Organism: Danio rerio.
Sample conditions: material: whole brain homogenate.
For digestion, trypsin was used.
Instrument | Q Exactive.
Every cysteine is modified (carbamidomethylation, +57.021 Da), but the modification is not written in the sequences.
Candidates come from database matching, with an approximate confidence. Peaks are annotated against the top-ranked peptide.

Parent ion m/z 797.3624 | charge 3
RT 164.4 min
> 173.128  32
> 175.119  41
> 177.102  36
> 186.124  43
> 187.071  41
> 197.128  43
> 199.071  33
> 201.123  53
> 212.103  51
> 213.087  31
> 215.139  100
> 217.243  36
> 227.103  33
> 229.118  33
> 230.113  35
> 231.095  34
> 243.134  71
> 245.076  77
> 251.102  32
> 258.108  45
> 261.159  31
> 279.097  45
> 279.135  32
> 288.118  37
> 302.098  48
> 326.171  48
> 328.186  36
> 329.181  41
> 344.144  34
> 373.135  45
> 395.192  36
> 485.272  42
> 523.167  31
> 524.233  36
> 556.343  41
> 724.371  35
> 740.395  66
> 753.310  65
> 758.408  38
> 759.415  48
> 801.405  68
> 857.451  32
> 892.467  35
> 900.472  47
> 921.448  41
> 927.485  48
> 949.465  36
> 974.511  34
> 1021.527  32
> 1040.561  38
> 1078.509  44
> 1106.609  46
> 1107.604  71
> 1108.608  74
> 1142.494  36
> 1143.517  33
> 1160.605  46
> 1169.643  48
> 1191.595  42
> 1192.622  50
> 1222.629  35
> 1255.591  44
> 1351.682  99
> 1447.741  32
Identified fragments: 395.192 y3, 524.233 y4, 753.310 y6, 1142.494 y9, 1255.591 y10, 258.108 b3, 373.135 b4, 949.465 y8-CH4SO, 1078.509 y9-CH4SO, 1191.595 y10-CH4SO, 1447.741 y13-CH4SO, 230.113 a3
Best hit: AGEDYDEVAGKLEFLNDETM(+15.99)K (prob. 90%)
PTMs: oxidation on M20
Theoretical neutral mass: 2389.0631 Da
Precursor mass error: +0.9 ppm
Matched intensity: 17%
Bonds covered: 7 of 20
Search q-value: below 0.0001
Protein match: Solute carrier family 8 member 4a isoform X1 (slc8a4a, A0A8M3B4U8)
Location: 593-613
Observed mass: 2389.065 Da
Residues the ladder does not order: A1-E3, Y5-K11, E13-L15, N16-D17, T19-K21